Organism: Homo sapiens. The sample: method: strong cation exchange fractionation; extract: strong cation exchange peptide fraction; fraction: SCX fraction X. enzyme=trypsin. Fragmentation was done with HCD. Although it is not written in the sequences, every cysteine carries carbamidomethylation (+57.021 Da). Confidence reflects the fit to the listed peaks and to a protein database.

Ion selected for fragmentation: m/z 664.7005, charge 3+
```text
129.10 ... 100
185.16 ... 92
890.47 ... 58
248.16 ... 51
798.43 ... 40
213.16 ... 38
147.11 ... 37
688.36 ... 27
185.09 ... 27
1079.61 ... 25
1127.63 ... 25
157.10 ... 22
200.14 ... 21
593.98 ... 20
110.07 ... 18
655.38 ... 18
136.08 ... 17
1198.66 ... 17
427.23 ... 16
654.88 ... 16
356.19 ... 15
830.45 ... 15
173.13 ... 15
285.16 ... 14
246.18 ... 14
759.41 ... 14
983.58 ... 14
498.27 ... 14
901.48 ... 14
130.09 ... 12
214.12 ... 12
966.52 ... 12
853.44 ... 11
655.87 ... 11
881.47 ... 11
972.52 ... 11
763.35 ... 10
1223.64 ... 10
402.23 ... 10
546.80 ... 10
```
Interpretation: VIPSPFKHADIVTTTTHK (highly likely)
Molecular formula: C91H146N24O26; Monoisotopic mass: 1991.0840 Da; Bonds covered: 6 of 17; Protein match: Serine hydroxymethyltransferase, mitochondrial (SHMT2, P34897); Protein positions: 263-280; Species: Homo sapiens; Neutral mass: 1991.080 Da
Ion assignments:
```text
129.10 ... 100 (y(1)-H2O+)
185.16 ... 92 (a(2)+)
890.47 ... 58 (y(16)++)
248.16 ... 51 (?)
798.43 ... 40 (y(14)++)
213.16 ... 38 (b(2)+)
147.11 ... 37 (y(1)+)
688.36 ... 27 (y(6)+)
185.09 ... 27 (?)
1079.61 ... 25 (?)
1127.63 ... 25 (?)
157.10 ... 22 (?)
200.14 ... 21 (?)
593.98 ... 20 (y(16)+++)
110.07 ... 18 (immonium H)
655.38 ... 18 (?)
136.08 ... 17 (?)
1198.66 ... 17 (?)
427.23 ... 16 (?)
654.88 ... 16 (?)
356.19 ... 15 (?)
830.45 ... 15 (?)
173.13 ... 15 (?)
285.16 ... 14 (y(5)-H2O++)
246.18 ... 14 (?)
759.41 ... 14 (?)
983.58 ... 14 (?)
498.27 ... 14 (?)
901.48 ... 14 (?)
130.09 ... 12 (y(1)-NH3+)
214.12 ... 12 (?)
966.52 ... 12 (?)
853.44 ... 11 (?)
655.87 ... 11 (?)
881.47 ... 11 (y(16)-H2O++)
972.52 ... 11 (?)
763.35 ... 10 (?)
1223.64 ... 10 (y(11)+)
402.23 ... 10 (?)
546.80 ... 10 (b(10)++)
```